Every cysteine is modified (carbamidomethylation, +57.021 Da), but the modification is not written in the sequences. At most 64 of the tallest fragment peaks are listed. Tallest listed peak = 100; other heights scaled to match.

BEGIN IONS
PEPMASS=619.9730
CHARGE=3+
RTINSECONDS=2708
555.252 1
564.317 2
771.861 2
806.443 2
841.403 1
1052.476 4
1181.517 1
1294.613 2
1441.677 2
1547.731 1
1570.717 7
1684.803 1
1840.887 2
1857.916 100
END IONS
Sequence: PRGEDREPDELFEIR, probability 0.99
Molecular formula: C79H124N24O28; Monoisotopic mass: 1856.9017 Da; Error: -2.4 ppm; Backbone bonds with an ion: 7 of 14; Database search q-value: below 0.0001; Order not shown by the fragments: P1-G3, E4-D5, R6-D9, I14-R15
Marked peaks: b5 at 555.25 | y4 at 564.32 | y6 at 806.44 | b9 at 1052.48 | b10 at 1181.52 | b11 at 1294.61 | b12 at 1441.68 | y12 at 1547.73 | b13 at 1570.72 | prec at 1857.92

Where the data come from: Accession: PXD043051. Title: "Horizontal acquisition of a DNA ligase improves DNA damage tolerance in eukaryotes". Origin (species): Adineta vaga. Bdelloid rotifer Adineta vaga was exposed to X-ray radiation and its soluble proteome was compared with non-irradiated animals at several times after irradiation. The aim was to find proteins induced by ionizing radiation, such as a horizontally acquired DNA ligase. Experimental condition: material: whole animal soluble protein extract. Digestion of the proteins employed trypsin. The mass spectrometer used for acquisition was timsTOF Pro.